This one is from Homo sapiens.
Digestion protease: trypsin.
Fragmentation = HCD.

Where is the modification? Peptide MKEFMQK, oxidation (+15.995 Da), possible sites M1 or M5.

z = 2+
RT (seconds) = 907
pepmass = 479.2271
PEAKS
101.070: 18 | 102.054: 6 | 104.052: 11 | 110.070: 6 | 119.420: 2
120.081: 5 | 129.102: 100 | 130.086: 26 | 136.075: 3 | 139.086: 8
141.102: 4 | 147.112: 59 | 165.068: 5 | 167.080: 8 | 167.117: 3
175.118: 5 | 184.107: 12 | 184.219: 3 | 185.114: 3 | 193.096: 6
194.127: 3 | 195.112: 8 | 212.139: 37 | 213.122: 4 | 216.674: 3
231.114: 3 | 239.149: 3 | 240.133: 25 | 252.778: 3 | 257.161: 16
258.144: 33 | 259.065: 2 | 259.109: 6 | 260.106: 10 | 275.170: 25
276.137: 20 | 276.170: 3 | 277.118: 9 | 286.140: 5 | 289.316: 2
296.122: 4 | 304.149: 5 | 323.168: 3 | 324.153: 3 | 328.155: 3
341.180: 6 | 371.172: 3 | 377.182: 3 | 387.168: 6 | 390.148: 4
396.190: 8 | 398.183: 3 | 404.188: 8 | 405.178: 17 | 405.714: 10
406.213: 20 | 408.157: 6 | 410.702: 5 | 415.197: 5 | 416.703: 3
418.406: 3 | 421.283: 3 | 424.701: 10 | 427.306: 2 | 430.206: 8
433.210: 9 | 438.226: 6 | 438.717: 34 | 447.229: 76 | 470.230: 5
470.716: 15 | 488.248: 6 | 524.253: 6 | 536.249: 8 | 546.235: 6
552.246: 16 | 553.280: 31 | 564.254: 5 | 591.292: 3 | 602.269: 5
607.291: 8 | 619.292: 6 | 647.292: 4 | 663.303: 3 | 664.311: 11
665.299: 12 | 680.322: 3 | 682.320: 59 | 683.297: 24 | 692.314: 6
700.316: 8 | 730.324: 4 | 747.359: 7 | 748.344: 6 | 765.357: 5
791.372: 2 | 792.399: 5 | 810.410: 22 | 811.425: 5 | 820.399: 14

Modified at M1: M[Oxidation]KEFMQK. Placement on M1 fits y(4) at 553.280, y(5) at 682.320 and y(6) at 810.410; placement on M5 does not.

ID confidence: near certain
Ion assignments:
| m/z | ion |
|---|---|
| 129.10 | y(1)-18 |
| 447.23 | prec-64^2+ |
| 147.11 | y(1) |
| 682.32 | y(5) |
| 212.14 | b(2)-64 |
| 258.14 | y(2)-17 |
| 553.28 | y(4) |
| 130.09 | y(1)-17 |
| 275.17 | y(2) |
| 683.30 | b(5) |
| 810.41 | y(6) |
| 276.14 | b(2) |
| 406.21 | y(3) |
| 101.07 | imm. Q |
| 405.18 | b(3) |
| 552.25 | b(4) |
| 257.16 | y(2)-18 |
| 470.72 | prec-17^2+ |
| 665.30 | y(5)-17 |
| 664.31 | y(5)-18 |
| 104.05 | imm. M |
| 260.11 | int. MQ |
| 405.71 | y(6)^2+ |
| 277.12 | int. EF |
| 536.25 | y(4)-17 |
| 387.17 | b(3)-18 |
| 341.18 | b(3)-64 |
| 488.25 | b(4)-64 |
| 619.29 | b(5)-64 |
| 102.05 | imm. E |
| 259.11 | b(2)-17 |
| 524.25 | a(4) |
| 408.16 | int. EFM |
| 120.08 | imm. F |
| 470.23 | prec-18^2+ |
| 792.40 | y(6)-18 |
| 390.15 | int. EFM-18 |
| 377.18 | a(3) |